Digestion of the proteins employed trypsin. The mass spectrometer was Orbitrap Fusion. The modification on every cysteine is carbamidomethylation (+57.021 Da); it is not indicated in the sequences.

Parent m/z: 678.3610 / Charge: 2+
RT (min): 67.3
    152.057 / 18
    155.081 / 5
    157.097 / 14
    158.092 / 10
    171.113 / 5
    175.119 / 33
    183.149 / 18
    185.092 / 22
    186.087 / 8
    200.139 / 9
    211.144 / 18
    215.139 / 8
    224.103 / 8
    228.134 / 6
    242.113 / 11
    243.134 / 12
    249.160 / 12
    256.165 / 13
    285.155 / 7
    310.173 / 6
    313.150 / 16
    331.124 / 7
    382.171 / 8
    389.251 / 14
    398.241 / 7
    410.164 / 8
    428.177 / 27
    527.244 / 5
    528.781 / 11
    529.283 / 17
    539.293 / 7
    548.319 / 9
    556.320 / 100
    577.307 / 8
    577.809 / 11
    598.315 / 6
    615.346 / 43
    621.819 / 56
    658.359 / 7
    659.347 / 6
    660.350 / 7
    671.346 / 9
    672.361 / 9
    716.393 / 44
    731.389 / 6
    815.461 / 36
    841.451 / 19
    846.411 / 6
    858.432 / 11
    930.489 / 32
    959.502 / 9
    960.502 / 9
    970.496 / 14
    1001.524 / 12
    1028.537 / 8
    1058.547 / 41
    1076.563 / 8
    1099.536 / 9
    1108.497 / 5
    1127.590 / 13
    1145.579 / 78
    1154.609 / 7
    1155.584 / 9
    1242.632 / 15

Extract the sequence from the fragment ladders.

The precursor, m/z 678.3610 with charge state 2+, has neutral mass 1354.707 Da.

y-ion ladder, read starting at the C-terminus, from H2O plus a proton (19.018):
y1 175.119: +156.101 = R
y3 389.251: +214.132 = a gap, perhaps L/I + T
y5 615.346: +226.095 = a gap, perhaps E + P
y6 716.393: +101.047 = T
y7 815.461: +99.068 = V
y8 930.489: +115.028 = D
y9 1001.524: +71.035 = A
y10 1058.547: +57.023 = G
y11 1145.579: +87.032 = S
y12 1242.632: +97.053 = P
Difference between MH+ and the last y ion: 113.08 = L/I

Putting the steps together: LPSGADVT<gap 226.095><gap 214.132>R. This is not a full sequence. Each L may be isoleucine.

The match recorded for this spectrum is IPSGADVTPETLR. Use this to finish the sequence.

PE accounts for the 226.095 gap (calc. 226.095).
TL accounts for the 214.132 gap (calc. 214.132).
Total: 1354.709 Da calculated, 1354.707 Da from the precursor.

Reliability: firm, 99%
Assignments:
internal PS-CO: 157.097
y1-NH3: 158.092
y1: 175.119
a2: 183.149
internal PS: 185.092
b2: 211.144
internal TL: 215.139
internal PSG-H2O: 224.103
internal PSG: 242.113
internal PSGA: 313.150
internal SGAD: 331.124
y3: 389.251
internal PSGAD: 428.177
internal PSGADV: 527.244
y5-NH3: 598.315
y5: 615.346
y12++: 621.819
y6: 716.393
y7: 815.461
y8: 930.489
y9: 1001.524
y10: 1058.547
y11: 1145.579
y12: 1242.632
Likely co-fragmented peptide: AALEEGLDPGQVR, 2+, precursor 677.85. Ions: b3 256.165, y5 556.320, y6 671.346, y8 841.451, y9 970.496, y10 1099.536